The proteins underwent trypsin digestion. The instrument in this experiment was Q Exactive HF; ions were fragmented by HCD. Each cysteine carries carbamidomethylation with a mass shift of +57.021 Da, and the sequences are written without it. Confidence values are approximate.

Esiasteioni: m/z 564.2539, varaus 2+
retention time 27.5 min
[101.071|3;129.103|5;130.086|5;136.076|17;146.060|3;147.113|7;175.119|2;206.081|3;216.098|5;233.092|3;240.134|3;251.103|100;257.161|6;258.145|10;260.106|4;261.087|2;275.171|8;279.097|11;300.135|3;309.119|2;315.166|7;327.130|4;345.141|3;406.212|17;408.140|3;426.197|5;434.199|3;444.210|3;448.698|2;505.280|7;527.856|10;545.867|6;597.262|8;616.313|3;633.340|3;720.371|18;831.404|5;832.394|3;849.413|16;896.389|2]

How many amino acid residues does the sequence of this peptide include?
The peptide has 9 residues.

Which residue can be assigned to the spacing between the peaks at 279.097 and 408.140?
A difference of 129.043 is observed; it matches glutamate (E), residue mass 129.043.

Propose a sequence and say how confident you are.
DYESQVMQK - 0.99

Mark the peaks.
y1+ 147.113; y2+ 275.171; y3+ 406.212; y4+ 505.280; y5+ 633.340; y6+ 720.371; y7+ 849.413; b2+ 279.097; b3+ 408.140; y1-H2O+ 129.103; y1-NH3+ 130.086; y2-H2O+ 257.161; y2-NH3+ 258.145; y5-NH3+ 616.313; y7-H2O+ 831.404; y7-NH3+ 832.394; b2-H2O+ 261.087; a2+ 251.103; internal-SQ 216.098; internal-MQ 260.106; internal-SQV 315.166; internal-ESQ-H2O 327.130; internal-ESQ 345.141; internal-ESQV 444.210; Q immonium 101.071; Y immonium 136.076

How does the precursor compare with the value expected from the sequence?
Compared with the calculated m/z (564.2555), the error amounts to -2.9 ppm.

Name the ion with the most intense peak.
At m/z 251.103 the ion is a2+, which denotes the first 2 residues (DY), charge 1+, minus CO.

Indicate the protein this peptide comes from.
(thale cress) hypothetical protein (AT9943_LOCUS11343, A0A7G2EMF1, Arabidopsis thaliana), residues 512 to 520; number of other genes with the same peptide: 3.

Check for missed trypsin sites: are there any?
The peptide contains none.